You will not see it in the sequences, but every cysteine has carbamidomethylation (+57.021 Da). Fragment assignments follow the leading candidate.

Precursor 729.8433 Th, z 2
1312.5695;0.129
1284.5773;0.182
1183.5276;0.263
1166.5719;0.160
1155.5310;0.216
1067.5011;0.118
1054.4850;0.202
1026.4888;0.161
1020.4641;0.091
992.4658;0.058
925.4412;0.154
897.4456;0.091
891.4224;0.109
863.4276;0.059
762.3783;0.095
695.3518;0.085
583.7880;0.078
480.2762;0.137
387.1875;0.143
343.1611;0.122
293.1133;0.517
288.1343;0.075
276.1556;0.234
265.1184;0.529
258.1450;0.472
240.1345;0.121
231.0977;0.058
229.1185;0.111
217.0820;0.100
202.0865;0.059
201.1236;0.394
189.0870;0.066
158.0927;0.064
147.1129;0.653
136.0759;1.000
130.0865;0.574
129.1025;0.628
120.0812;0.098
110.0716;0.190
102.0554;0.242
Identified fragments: y1 (147.1129), y2 (276.1556), y8 (1067.5011), y9 (1166.5719), y9++ (583.7880), b2 (293.1133), b5 (695.3518), b7 (925.4412), b8 (1054.4850), b9 (1183.5276), b10 (1312.5695), y1-H2O (129.1025), y1-NH3 (130.0865), y2-H2O (258.1450), y3-H2O (387.1875), a2 (265.1184), a7 (897.4456), a8 (1026.4888), a9 (1155.5310), a10 (1284.5773), int EV-CO (201.1236), int EV (229.1185), int TE (231.0977), imm(E) (102.0554), imm(F) (120.0812), imm(Y) (136.0759)
Match: YEVFRTEEEEK (secure, 99%)
Mods: none
Chemical formula: C64H95N15O24
Bonds covered: 7 of 10
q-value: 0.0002

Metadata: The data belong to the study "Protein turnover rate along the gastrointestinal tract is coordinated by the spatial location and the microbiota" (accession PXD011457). This sample is of Mus musculus origin. Sample details: treatment: germ-free. enzyme=trypsin. Fragmented by HCD.